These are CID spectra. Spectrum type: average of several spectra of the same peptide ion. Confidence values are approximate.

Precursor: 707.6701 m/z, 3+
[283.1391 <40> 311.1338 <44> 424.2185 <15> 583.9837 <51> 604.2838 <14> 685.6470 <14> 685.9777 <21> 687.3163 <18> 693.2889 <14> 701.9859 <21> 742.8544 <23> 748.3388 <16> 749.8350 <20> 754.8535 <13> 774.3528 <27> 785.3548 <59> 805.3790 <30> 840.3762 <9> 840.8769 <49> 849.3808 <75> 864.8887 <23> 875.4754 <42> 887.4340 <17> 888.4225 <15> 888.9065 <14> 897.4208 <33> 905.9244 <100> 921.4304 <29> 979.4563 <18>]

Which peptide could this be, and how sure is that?
YFIQALDDHMLSPDAQEK
Confidence: 0.99
Other contenders: n/a

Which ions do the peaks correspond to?
- a2, 283.1391
- b2, 311.1338
- b3, 424.2185
- y16^3, 604.2838
- y6, 687.3163
- y12^2, 693.2889
- p-NH3^3, 701.9859
- y13^2, 749.8350
- y7, 774.3528
- y14^2, 785.3548
- y15-H2O^2, 840.3762
- y15-NH3^2, 840.8769
- y15^2, 849.3808
- y8, 887.4340
- y8 M+1, 888.4225
- y16-NH3^2, 897.4208
- y16^2, 905.9244
- y17^2, 979.4563